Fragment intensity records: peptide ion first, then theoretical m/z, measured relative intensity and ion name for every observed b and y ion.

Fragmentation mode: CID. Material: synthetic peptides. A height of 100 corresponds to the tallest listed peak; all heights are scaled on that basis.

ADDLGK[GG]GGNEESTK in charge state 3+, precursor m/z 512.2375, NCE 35
187.07	11	b2+
248.16	2	y2+
297.14	1	y5++
302.10	3	b3+
335.19	6	y3+
354.16	4	y6++
357.67	5	b6++
382.67	2	y7++
386.19	2	b7++
411.19	10	y8++
414.70	3	b8++
415.18	13	b4+
464.24	8	y4+
471.72	4	b9++
472.20	9	b5+
532.25	12	y9++
536.24	3	b10++
560.77	92	y10++
593.28	9	y5+
600.76	6	b11++
617.31	22	y11++
644.28	10	b12++
674.82	100	y12++
694.80	4	b13++
707.32	6	y6+
714.34	6	b6+
732.33	24	y13++
764.34	5	y7+
771.36	2	b7+
821.36	16	y8+
828.38	1	b8+

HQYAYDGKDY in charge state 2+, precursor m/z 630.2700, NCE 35
266.12	23	b2+
297.11	8	y2+
389.66	2	b6++
416.18	3	y7++
418.17	2	b7++
425.20	5	y3+
429.19	10	b3+
482.22	43	y4+
500.23	24	b4+
539.73	100	b9++
561.74	7	y9++
597.25	17	y5+
663.29	16	b5+
760.31	12	y6+
778.32	50	b6+
831.35	22	y7+
835.34	17	b7+
963.43	17	b8+
994.42	45	y8+
1122.47	13	y9+

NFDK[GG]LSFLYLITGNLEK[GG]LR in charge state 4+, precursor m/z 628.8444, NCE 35
262.12	7	b2+
265.67	1	y3++
288.20	6	y2+
330.20	2	y4++
366.69	2	b5++
377.15	3	b3+
386.74	6	y5++
410.20	3	b6++
424.25	4	y10+++
443.76	5	y6++
472.27	74	y7++
478.61	25	y11+++
483.74	6	b7++
516.30	10	y12+++
522.79	50	y8++
530.34	11	y3+
540.28	40	b8++
565.33	11	y13+++
579.34	100	y9++
594.34	7	y14+++
619.28	4	b4+
635.88	20	y10++
659.38	15	y4+
678.35	36	b10++
712.74	6	y16+++
717.41	98	y11++
732.37	10	b5+
734.90	18	b11++
742.39	2	b17+++
751.09	59	y17+++
772.47	7	y5+
773.95	25	y12++
780.09	1	b18+++
785.42	17	b12++
800.11	8	y18+++
813.93	2	b13++
819.40	11	b6+
847.49	14	y13++
870.95	3	b14++
886.51	3	y6+
891.00	9	y14++
927.49	2	b15++
943.53	5	y7+
966.47	12	b7+
1044.58	8	y8+
1079.55	9	b8+
1242.62	4	b9+

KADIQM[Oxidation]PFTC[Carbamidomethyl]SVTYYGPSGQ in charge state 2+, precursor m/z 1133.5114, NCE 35
388.18	31	y4+
428.25	6	b4+
445.20	92	y5+
556.31	9	b5+
604.78	2	b10++
608.27	87	y6+
703.34	43	b6+
748.35	1	b13++
771.33	45	y7+
800.40	2	b7+
829.88	2	b14++
872.38	46	y8+
911.41	7	b15++
939.92	9	b16++
947.47	28	b8+
971.45	6	y9+
988.45	11	b17++
1031.97	8	b18++
1048.51	23	b9+
1058.48	18	y10+
1060.48	20	b19++
1208.54	20	b10+
1218.51	15	y11+
1295.58	9	b11+
1319.56	19	y12+
1394.64	78	b12+
1466.63	2	y13+
1495.69	48	b13+
1563.68	58	y14+
1658.76	82	b14+
1710.71	10	y15+
1821.82	100	b15+
1838.77	4	y16+
1878.84	32	b16+
1951.86	1	y17+

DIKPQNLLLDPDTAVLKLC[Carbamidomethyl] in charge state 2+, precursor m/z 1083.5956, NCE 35
420.23	7	y3+
454.27	2	b4+
533.31	7	y4+
566.29	3	y10++
582.32	2	b5+
632.38	2	y5+
679.37	5	y12++
681.87	2	b12++
696.37	2	b6+
703.42	3	y6+
767.91	3	b14++
792.94	3	y14++
804.46	18	y7+
809.45	6	b7+
817.44	7	b15++
856.97	1	y15++
873.99	5	b16++
905.49	22	y16++
919.49	2	y8+
922.54	16	b8+
938.03	5	b17++
969.54	15	y17++
994.57	46	b18++
1016.54	100	y9+
1026.08	54	y18++
1035.62	22	b9+
1131.57	16	y10+
1150.65	92	b10+
1244.66	11	y11+
1247.70	2	b11+
1357.74	9	y12+
1362.73	14	b12+
1463.77	2	b13+
1470.82	3	y13+
1534.81	3	b14+
1584.87	3	y14+
1633.88	9	b15+
1746.96	9	b16+
1809.98	18	y16+

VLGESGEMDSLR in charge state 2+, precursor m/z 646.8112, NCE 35
213.16	12	b2+
270.18	5	b3+
288.20	2	y2+
375.24	10	y3+
399.22	12	b4+
447.70	4	y8++
486.26	5	b5+
490.26	12	y4+
540.73	21	y10++
543.28	2	b6+
597.28	28	y11++
621.30	20	y5+
672.32	5	b7+
750.35	10	y6+
803.36	5	b8+
807.37	41	y7+
894.40	71	y8+
918.39	7	b9+
1005.42	2	b10+
1023.44	9	y9+
1080.46	100	y10+
1118.50	3	b11+
1193.55	2	y11+

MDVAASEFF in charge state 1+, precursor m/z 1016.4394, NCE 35
313.15	2	y2+
346.14	2	b3+
417.18	2	b4+
488.22	7	b5+
529.23	3	y4+
575.25	7	b6+
600.27	6	y5+
671.30	7	y6+
704.29	44	b7+
770.37	4	y7+
851.36	100	b8+
885.40	7	y8+

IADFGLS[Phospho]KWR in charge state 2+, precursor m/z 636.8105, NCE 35
185.13	2	b2+
300.16	15	b3+
361.20	21	y2+
413.70	2	y6++
447.22	6	b4+
456.71	2	b8++
487.24	61	y7++
489.29	19	y3+
504.25	6	b5+
544.75	67	y8++
549.75	8	b9++
580.27	100	y9++
617.33	17	b6+
656.29	7	y4+
769.38	3	y5+
784.33	3	b7+
826.40	16	y6+
912.42	4	b8+
973.47	9	y7+
1088.49	6	y8+
1098.50	6	b9+

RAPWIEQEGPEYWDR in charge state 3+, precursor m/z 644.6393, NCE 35
228.15	3	b2+
290.15	13	y2+
312.68	5	b5++
320.15	1	y4++
377.21	17	b6++
433.20	82	y6++
441.24	12	b7++
461.71	47	y7++
476.23	37	y3+
505.76	100	b8++
511.28	18	b4+
526.23	23	y8++
534.27	80	b9++
582.79	6	b10++
590.26	37	y9++
624.36	45	b5+
639.29	10	y4+
654.78	5	y10++
711.32	6	y11++
728.85	31	b12++
753.40	32	b6+
768.33	6	y5+
804.36	3	y12++
821.89	34	b13++
852.89	11	y13++
865.38	76	y6+
879.40	18	b14++
881.46	16	b7+
922.41	96	y7+
1010.51	29	b8+
1051.45	23	y8+
1067.53	27	b9+
1179.51	7	y9+
1308.55	2	y10+

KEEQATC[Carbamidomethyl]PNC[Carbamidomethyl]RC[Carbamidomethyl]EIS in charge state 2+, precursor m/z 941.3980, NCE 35
387.19	3	b3+
515.25	1	b4+
529.73	1	b9++
586.28	4	b5+
664.31	6	y5+
684.28	1	y11++
687.33	8	b6+
687.80	4	b11++
767.81	6	b12++
812.83	5	y13++
824.34	13	y6+
832.33	32	b13++
847.36	16	b7+
877.35	3	y14++
888.88	100	b14++
1035.43	69	y8+
1058.46	4	b9+
1195.47	31	y9+
1218.49	3	b10+
1296.51	27	y10+
1367.55	18	y11+
1374.59	2	b11+
1495.61	8	y12+
1624.65	5	y13+
1753.69	3	y14+